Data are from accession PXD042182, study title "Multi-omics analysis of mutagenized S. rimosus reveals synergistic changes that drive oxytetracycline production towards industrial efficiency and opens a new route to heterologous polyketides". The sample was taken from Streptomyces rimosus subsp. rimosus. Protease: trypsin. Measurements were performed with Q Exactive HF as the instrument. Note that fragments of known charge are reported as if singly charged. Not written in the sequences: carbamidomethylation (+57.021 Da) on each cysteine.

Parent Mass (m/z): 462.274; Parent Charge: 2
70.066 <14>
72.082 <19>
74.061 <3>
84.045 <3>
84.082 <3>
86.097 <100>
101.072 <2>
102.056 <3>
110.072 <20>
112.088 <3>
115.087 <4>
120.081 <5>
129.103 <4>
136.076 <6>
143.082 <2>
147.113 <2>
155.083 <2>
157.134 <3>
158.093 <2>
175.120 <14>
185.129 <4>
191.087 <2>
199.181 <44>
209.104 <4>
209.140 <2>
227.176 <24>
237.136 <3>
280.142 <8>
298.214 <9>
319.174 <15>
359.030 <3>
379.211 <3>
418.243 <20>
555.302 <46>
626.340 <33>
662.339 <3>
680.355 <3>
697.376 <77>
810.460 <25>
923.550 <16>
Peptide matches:
#1 LLAAHVGSR, firm
Formula: C40H70N14O11; Cleavages seen: 7 of 8; Protein match: Dihydroorotase (pyrC, A0ABY3ZA97)
Peaks accounted for: 86.097 -> Imm-L/I | 697.376 -> y7 | 555.302 -> y5 | 199.181 -> a2 | 626.340 -> y6 | 810.460 -> y8 | 227.176 -> b2 | 110.072 -> Imm-H | 418.243 -> y4 | 72.082 -> Imm-V | 923.550 -> precursor | 319.174 -> y3 | 175.120 -> y1 | 298.214 -> b3 | 280.142 -> int. AAH | 115.087 -> int. AA-CO | 209.104 -> int. AH | 185.129 -> int. LA | 237.136 -> int. HV | 379.211 -> int. AAHV | 112.088 -> Imm-R-NH3 | 157.134 -> int. LA-CO | 680.355 -> y7-NH3 | 158.093 -> y1-NH3 | 143.082 -> int. AA | 209.140 -> int. HV-CO